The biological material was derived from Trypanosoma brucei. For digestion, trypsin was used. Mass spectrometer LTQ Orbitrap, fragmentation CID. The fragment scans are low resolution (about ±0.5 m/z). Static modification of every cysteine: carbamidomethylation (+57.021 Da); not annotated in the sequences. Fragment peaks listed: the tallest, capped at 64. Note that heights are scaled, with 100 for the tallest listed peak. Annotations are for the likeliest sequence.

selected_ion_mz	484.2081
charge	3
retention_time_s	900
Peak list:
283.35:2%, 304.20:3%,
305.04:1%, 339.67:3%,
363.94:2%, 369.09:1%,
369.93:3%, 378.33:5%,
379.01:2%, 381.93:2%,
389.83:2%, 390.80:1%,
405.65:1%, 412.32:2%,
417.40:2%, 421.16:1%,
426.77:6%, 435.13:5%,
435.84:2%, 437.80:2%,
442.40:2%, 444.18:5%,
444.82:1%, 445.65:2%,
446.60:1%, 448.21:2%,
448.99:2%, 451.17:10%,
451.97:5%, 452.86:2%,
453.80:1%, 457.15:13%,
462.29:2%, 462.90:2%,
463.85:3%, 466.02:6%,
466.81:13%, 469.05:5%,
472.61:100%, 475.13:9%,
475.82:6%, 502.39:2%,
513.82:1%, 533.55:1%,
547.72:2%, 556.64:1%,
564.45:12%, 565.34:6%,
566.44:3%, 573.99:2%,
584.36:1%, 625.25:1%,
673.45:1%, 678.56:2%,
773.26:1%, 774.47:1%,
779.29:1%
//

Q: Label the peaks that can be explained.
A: y2 (304.20), b8^2 (444.18), y3 (451.17), y7^2 (463.85), y4 (564.45)

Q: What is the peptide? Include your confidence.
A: SNHADM[Oxidation]TNLM[Oxidation]ER
Confidence: 0.99
Other possibilities: none

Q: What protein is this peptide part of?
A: Aminopeptidase, putative (Tb11.02.4440, Q385B0), residues 455 to 466.

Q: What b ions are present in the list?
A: b8.

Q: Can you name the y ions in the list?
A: y2, y3, y4 and y7.